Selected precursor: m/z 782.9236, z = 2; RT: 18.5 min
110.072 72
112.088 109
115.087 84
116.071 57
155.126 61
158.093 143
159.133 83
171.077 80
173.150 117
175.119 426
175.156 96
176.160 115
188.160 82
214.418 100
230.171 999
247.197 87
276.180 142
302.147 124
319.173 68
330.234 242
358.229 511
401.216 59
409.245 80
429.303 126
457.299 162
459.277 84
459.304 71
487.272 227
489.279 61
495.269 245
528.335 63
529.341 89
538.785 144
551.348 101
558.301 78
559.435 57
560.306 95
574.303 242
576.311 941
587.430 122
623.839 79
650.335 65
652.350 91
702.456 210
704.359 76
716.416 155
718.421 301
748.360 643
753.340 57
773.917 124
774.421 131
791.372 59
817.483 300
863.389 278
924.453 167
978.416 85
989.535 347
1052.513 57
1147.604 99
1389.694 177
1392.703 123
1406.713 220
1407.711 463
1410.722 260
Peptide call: (tmt)-K(tmt)DDGDSAVGSR - 99%
Elemental formula: C58[13C]8H111N17[15N]2O24 | Monoisotopic mass: 1563.8258 Da | Explained intensity: 54% | Backbone bonds with an ion: 9 of 10 | Source protein: Enhancer of mRNA-decapping protein 4 (Edc4, Q3UJB9) | Taxon: Mus musculus | Neutral mass: 1563.833 Da | Order taken from the database: G4-D5
Fragment annotation:
immonium R-NH3: 112.088
y1-NH3: 158.093
y1: 175.119
tag ion: 230.171
y3-NH3: 302.147
y3: 319.173
y4-NH3: 401.216
y5: 489.279
b5++: 495.269
b6++: 538.785
y6-H2O: 558.301
a1: 559.435
b7++: 574.303
y6: 576.311
b1: 587.430
b8++: 623.839
b9++: 652.350
b2: 702.456
y8: 748.360
p-H2O++: 773.917
p-H2O++ M+1: 774.421
b3: 817.483
y9: 863.389
y10: 978.416
b5: 989.535
b7: 1147.604

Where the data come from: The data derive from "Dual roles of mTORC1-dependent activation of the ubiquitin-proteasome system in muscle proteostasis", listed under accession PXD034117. Sampled organism(s): Mus musculus. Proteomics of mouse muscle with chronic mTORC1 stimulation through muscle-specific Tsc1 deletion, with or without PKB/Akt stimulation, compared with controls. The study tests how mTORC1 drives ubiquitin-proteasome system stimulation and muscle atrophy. Recorded for this sample: material: skeletal muscle. Proteolytic enzyme: trypsin. Data were collected on Q Exactive HF.